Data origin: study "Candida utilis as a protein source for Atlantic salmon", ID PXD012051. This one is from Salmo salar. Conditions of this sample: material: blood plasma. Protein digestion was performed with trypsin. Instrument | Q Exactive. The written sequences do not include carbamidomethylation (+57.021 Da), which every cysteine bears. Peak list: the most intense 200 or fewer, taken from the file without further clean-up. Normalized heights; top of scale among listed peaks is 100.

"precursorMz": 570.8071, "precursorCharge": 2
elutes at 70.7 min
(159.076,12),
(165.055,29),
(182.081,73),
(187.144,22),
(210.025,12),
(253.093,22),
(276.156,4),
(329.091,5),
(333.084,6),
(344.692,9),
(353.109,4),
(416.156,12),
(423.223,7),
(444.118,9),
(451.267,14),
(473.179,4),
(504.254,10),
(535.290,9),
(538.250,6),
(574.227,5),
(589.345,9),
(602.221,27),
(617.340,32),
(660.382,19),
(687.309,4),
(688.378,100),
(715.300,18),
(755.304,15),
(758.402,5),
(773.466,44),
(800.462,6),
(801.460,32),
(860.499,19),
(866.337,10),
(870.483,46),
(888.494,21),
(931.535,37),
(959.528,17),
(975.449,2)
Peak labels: 182.081 y1, 504.254 b4, 617.340 b5, 688.378 b6, 344.692 b6(2+), 801.460 b7, 888.494 b8, 959.528 b9, 870.483 b8-18, 589.345 a5, 660.382 a6, 773.466 a7, 860.499 a8, 931.535 a9, 159.076 internal SA
Assignment: RPYSLAISAY (0.99)
Cleavages seen: 6 of 9
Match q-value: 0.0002
Protein: Venom factor isoform X1 (LOC106592053, A0ABM3DZ83)
Organism: Salmo salar
Measured neutral mass: 1139.600 Da
Residues whose order the peaks leave open: R1-S4